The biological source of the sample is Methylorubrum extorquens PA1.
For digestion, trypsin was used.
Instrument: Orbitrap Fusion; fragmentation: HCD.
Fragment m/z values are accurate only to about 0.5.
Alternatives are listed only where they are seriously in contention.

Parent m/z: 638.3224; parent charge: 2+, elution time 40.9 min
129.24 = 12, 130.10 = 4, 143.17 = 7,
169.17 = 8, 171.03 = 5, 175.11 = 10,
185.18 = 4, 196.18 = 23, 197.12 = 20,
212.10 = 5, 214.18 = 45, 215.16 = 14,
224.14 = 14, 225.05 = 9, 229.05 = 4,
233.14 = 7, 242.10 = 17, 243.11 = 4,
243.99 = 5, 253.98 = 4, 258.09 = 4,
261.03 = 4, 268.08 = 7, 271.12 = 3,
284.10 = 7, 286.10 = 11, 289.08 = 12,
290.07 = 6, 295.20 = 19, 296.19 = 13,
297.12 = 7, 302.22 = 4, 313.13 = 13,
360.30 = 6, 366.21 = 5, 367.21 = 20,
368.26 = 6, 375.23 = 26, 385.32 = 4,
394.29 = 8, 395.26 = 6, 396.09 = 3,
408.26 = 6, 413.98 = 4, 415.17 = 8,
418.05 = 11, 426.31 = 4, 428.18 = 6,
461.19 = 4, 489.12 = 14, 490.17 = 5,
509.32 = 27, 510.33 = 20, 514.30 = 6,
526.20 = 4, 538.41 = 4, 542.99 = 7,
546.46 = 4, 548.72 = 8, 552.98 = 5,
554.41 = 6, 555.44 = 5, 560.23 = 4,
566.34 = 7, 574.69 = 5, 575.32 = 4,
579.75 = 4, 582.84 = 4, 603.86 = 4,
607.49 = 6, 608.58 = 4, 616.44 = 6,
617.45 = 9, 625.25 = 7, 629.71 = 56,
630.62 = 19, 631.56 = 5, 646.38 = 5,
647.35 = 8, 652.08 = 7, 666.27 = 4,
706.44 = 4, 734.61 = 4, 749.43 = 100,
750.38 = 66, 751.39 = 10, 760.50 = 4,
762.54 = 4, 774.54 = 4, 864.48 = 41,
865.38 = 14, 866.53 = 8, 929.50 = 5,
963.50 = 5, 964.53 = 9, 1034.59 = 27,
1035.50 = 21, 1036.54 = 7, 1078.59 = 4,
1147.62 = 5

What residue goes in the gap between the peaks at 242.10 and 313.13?
Gap: 71.03 | Match: alanine (A) | Residue mass: 71.04

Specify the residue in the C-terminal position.
Arginine (R)

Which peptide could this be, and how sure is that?
QIAVDPYAENR
Match probability: 99%

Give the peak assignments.
- y1+, 175.11
- y2+, 289.08
- y3+, 418.05
- y4+, 489.12
- y6+, 749.43
- y6++, 375.23
- y7+, 864.48
- y8+, 963.50
- y9+, 1034.59
- y10+, 1147.62
- b2+, 242.10
- b3+, 313.13
- y2-H2O+, 271.12
- b2-H2O+, 224.14
- b3-H2O+, 295.20
- b4-H2O+, 394.29
- b5-H2O+, 509.32
- a2+, 214.18
- p-H2O++, 629.71
- y4+ iso1, 490.17
- y7+ iso1, 865.38
- y9+ iso1, 1035.50

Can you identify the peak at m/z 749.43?
The ion y6+ gives the peak at m/z 749.43; it corresponds to the last 6 residues (PYAENR), charge 1+.

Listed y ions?
y1, y2, y3, y4, y6, y7, y8, y9 and y10.

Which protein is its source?
Sulfate adenylyltransferase subunit 1 (cysN, A9W4X1), residues 399 to 409.